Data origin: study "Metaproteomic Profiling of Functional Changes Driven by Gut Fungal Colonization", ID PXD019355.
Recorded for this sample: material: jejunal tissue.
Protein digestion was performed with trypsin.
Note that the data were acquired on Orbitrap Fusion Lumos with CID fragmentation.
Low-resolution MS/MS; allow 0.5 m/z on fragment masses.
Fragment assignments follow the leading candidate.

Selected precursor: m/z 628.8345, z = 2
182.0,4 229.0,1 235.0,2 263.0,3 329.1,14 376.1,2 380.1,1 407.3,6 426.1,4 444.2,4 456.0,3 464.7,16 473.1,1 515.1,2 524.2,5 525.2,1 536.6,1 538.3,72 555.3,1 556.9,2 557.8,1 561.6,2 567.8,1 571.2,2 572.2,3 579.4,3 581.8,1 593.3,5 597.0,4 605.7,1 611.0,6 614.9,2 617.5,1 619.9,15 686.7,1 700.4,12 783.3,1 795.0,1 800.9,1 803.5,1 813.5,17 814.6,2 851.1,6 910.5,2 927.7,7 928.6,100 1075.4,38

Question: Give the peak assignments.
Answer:
928.6,b6+
1075.4,b7+
813.5,b5+
619.9,precursor-H2O++
329.1,y2+
700.4,b4+
426.1,y3-H2O+
444.2,y3+
182.0,y1+
814.6,b5+ 13C

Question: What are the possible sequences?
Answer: (+229.16)-LLDELDFY, 99%